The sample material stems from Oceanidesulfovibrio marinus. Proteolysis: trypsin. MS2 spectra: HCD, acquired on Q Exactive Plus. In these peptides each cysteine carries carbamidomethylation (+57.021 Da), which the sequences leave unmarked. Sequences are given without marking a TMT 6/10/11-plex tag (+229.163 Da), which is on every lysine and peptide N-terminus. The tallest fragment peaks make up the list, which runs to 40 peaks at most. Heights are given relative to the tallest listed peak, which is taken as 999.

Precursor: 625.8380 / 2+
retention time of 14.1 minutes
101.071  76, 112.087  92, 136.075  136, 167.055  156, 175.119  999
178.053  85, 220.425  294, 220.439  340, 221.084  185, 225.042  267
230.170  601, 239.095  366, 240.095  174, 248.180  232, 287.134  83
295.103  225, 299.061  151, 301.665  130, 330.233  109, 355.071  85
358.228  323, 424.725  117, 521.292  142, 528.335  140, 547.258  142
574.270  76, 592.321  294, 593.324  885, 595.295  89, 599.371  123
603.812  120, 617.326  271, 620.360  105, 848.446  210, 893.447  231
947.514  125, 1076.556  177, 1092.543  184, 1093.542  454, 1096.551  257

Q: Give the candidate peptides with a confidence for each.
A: QYVNNVER
Probability: 99%
Alternative assignments: none

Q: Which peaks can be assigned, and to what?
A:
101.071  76 [imm Q], 112.087  92 [imm R-NH3], 136.075  136 [imm Y], 167.055  156 [n/a], 175.119  999 [y1]
178.053  85 [n/a], 220.425  294 [n/a], 220.439  340 [n/a], 221.084  185 [n/a], 225.042  267 [n/a]
230.170  601 [intact tag], 239.095  366 [n/a], 240.095  174 [n/a], 248.180  232 [n/a], 287.134  83 [y2-NH3]
295.103  225 [n/a], 299.061  151 [n/a], 301.665  130 [n/a], 330.233  109 [a1], 355.071  85 [n/a]
358.228  323 [b1], 424.725  117 [n/a], 521.292  142 [b2], 528.335  140 [n/a], 547.258  142 [n/a]
574.270  76 [n/a], 592.321  294 [n/a], 593.324  885 [n/a], 595.295  89 [n/a], 599.371  123 [n/a]
603.812  120 [n/a], 617.326  271 [prec-NH3²⁺], 620.360  105 [b3], 848.446  210 [b5], 893.447  231 [y7]
947.514  125 [b6], 1076.556  177 [b7], 1092.543  184 [n/a], 1093.542  454 [n/a], 1096.551  257 [n/a]